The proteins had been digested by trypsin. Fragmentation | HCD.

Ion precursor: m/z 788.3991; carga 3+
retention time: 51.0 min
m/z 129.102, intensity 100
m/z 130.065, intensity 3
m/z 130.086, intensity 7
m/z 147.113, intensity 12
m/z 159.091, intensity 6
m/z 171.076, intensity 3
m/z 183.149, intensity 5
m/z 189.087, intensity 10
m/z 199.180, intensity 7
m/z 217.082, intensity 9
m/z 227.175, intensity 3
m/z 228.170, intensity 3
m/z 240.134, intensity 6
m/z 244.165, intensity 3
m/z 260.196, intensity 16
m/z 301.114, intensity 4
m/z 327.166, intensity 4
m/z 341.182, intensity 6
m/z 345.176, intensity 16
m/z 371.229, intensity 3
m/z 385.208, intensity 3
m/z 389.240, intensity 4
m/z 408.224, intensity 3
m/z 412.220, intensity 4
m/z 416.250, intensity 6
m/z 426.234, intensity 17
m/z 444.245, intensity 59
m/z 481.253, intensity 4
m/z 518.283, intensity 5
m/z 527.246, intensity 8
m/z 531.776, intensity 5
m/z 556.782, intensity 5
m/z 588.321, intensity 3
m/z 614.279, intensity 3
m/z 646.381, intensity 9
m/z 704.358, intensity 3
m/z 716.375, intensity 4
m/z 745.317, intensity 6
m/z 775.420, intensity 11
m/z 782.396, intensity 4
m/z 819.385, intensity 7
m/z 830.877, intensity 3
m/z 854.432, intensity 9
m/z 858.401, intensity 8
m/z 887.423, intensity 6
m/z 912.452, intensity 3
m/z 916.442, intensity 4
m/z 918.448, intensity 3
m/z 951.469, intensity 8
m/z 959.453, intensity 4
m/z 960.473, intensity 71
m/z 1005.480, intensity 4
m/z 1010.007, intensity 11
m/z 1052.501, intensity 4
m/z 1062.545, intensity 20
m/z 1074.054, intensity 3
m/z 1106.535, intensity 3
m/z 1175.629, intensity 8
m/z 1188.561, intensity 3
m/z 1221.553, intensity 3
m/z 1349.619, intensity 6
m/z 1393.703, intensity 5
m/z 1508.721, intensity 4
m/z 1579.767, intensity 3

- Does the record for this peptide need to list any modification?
  Nope.

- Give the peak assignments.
  129.102 = y1-H2O, 130.086 = y1-NH3, 147.113 = y1, 159.091 = imm. W, 189.087 = a2, 217.082 = b2, 228.170 = internal KV, 260.196 = y2, 327.166 = b3-H2O, 341.182 = internal PDK, 345.176 = b3, 371.229 = y3-H2O, 389.240 = y3, 412.220 = internal PDKA, 416.250 = a4, 426.234 = b4-H2O, 444.245 = b4, 481.253 = y7²⁺, 518.283 = y4, 527.246 = internal PDKAD, 531.776 = y8²⁺, 588.321 = y9²⁺, 614.279 = internal PDKADS, 646.381 = y5, 716.375 = y18³⁺, 775.420 = y6, 782.396 = prec-H2O³⁺, 854.432 = y14²⁺, 951.469 = y16-H2O²⁺, 960.473 = y16²⁺, 1010.007 = y17²⁺, 1052.501 = b18²⁺, 1062.545 = y8, 1074.054 = y18²⁺, 1175.629 = y9, 1188.561 = b11, 1393.703 = y11, 1508.721 = y12, 1579.767 = y13

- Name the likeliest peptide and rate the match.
  SEKVPDKADSMLTWEKEELK (high)